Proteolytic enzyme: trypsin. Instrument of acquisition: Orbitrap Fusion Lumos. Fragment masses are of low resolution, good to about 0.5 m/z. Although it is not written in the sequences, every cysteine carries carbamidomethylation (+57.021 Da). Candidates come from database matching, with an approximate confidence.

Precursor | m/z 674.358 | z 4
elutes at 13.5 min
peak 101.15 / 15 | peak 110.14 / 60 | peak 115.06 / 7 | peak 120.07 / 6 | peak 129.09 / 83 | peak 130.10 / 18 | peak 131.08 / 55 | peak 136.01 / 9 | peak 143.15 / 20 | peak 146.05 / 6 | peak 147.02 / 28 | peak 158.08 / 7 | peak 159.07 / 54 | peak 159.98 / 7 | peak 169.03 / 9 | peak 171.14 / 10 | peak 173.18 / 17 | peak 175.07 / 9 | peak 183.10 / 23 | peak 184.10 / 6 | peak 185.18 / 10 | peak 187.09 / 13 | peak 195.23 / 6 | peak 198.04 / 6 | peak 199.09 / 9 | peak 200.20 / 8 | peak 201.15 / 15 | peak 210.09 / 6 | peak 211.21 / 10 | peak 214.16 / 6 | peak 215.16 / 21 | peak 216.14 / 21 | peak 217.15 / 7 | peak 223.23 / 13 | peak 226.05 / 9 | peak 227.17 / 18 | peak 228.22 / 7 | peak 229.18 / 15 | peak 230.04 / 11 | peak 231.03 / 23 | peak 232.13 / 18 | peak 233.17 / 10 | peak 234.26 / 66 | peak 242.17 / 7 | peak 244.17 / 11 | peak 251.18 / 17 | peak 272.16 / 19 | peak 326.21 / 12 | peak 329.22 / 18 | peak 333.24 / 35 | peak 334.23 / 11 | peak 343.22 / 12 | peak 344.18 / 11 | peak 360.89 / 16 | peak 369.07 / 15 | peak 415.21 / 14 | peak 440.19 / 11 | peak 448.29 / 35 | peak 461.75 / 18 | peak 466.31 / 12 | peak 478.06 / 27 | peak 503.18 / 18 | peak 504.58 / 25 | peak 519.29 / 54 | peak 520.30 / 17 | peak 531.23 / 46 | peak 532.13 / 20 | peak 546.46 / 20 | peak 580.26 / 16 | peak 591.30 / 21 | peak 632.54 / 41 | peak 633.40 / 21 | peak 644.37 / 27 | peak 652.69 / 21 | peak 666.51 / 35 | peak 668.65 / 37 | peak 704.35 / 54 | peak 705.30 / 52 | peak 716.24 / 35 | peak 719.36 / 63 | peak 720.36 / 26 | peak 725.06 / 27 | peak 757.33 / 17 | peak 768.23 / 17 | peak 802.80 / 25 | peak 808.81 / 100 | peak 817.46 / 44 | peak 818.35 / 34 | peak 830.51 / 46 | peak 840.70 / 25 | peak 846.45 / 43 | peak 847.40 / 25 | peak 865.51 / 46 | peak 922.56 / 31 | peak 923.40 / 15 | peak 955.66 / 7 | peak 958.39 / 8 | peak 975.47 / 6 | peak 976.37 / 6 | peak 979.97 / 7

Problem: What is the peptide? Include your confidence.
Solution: TGLSQLHNALNDVKDIQQSLADVSK (confidence 99%)

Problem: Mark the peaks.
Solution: 110.14 [Imm-H] | 129.09 [y1-H2O] | 131.08 [a2] | 147.02 [y1] | 159.07 [b2] | 234.26 [y2] | 244.17 [a3 or b5++] | 272.16 [b3] | 333.24 [y3] | 448.29 [y4] | 461.75 [b9++] | 519.29 [y5] | 520.30 [y5 M+1] | 632.54 [y6] | 633.40 [y6 M+1] | 666.51 [y12++] | 716.24 [y13++] | 719.36 [y7] | 720.36 [y7 M+1] | 808.81 [y22+++] | 830.51 [y15++] | 846.45 [y23+++] | 865.51 [y24+++] | 922.56 [b9 or y17++] | 975.47 [y9]

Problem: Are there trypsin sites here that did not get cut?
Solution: The sequence shows 1: after K14.

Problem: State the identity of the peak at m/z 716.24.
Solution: The peak at m/z 716.24 comes from y13++, that is, the last 13 residues (VKDIQQSLADVSK), charge 2+.

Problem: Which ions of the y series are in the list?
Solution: y1, y2, y3, y4, y5, y6, y7, y9, y12, y13, y15, y22, y23 and y24.

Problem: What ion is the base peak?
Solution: The m/z 808.81 peak is y22+++, meaning the last 22 residues (SQLHNALNDVKDIQQSLADVSK), charge 3+.